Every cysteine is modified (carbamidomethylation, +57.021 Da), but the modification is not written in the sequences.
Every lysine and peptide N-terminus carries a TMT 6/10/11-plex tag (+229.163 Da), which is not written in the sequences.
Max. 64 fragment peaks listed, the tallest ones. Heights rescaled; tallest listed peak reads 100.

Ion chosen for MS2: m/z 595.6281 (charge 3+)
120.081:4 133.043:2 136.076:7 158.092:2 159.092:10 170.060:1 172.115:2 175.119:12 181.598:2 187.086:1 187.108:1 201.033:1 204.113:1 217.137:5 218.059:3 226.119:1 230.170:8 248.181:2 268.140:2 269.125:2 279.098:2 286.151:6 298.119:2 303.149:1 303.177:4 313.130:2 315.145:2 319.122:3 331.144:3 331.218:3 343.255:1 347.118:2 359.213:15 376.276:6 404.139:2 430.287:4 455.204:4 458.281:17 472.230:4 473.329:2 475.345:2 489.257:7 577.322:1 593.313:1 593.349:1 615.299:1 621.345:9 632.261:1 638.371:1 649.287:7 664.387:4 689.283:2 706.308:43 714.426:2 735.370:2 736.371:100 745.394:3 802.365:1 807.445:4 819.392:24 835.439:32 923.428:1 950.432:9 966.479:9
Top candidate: EVYDVMLGCWQR
Reliability: firm, 99%
Lower-ranked matches: none close
Modifications: only the fixed ones | Formula: C76[13C]4H122N19[15N]O22S2 | Mass error: +2.0 ppm | Intensity explained: 85% | Bond coverage: 11 of 11 | From protein: NT-3 growth factor receptor (Ntrk3, Q03351) | Protein positions: 823-834
Peaks accounted for:
133.043	imm(C(cam))
136.076	imm(Y)
158.092	y1-NH3
159.092	imm(W)
175.119	y1
218.059	internal-GC
230.170	whole tag
279.098	internal-YD
286.151	y2-NH3
303.177	y2
315.145	internal-WQ
319.122	internal-CW-CO
331.144	internal-LGC
331.218	a1
347.118	internal-CW
359.213	b1
404.139	internal-GCW
430.287	a2
458.281	b2
472.230	y3-NH3
489.257	y3
593.349	a3
621.345	b3
632.261	y4-NH3
649.287	y4
689.283	y5-NH3
706.308	y5
736.371	b4
802.365	y6-NH3
807.445	a5
819.392	y6
835.439	b5
950.432	y7
966.479	b6

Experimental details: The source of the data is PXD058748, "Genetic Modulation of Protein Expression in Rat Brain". Origin (species): Rattus norvegicus. Recorded for this sample: material: whole brain. Digestion of the proteins employed trypsin. Fragment spectra were generated by HCD and measured on Orbitrap Fusion.